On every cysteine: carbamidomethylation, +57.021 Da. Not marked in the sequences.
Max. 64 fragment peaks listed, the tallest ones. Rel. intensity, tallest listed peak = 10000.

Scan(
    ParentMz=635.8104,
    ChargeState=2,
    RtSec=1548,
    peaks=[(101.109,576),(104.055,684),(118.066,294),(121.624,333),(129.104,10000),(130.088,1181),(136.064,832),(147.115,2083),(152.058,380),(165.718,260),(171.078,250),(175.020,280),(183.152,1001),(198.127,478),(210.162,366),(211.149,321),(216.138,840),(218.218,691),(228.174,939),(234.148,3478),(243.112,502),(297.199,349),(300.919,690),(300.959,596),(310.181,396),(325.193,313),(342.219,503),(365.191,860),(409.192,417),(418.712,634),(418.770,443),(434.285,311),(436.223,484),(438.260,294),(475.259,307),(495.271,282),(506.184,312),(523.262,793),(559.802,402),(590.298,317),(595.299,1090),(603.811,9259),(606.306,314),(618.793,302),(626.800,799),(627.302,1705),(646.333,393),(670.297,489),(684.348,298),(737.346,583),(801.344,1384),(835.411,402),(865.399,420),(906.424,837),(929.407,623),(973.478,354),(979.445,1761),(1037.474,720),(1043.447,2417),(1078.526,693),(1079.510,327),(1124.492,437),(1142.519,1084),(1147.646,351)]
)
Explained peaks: 129.104: y1-H2O; 603.811: prec-CH4SO++; 234.148: y2; 1043.447: y9; 147.115: y1; 979.445: y9-CH4SO; 627.302: prec-NH3++; 801.344: y7; 130.088: y1-NH3; 1142.519: y10; 228.174: b2; 365.191: y3; 216.138: y2-H2O; 906.424: b8; 626.800: prec-H2O++; 523.262: y5; 1037.474: b9; 104.055: Imm-M; 929.407: y8; 737.346: y7-CH4SO; 101.109: a1; 342.219: b3; 670.297: y6; 865.399: y8-CH4SO; 409.192: b7-H2O++; 210.162: b2-H2O; 973.478: b9-CH4SO; 211.149: b2-NH3; 325.193: b3-NH3
Proposed peptides:
1. KVNQMM[Oxidation]SAMSK, probability 95%
2. KVNQM[Oxidation]MSAMSK, probability 5%
The peaks do not settle the modification site.
PTMs: oxidation on M6
Formula: C50H91N15O17S3
Monoisotopic mass: 1269.5879 Da
Mass error: +14.4 ppm
Matched intensity: 74%
Bonds covered: 9 of 10
Order taken from the database: S7-A8

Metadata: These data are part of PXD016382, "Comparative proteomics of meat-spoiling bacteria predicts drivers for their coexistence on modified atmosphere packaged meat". Experimental condition: material: bacterial cells; medium: meat simulation medium; time: exponential growth phase. The proteins were cleaved with trypsin. Peptides were fragmented with HCD and the spectra were recorded on Q Exactive HF-X.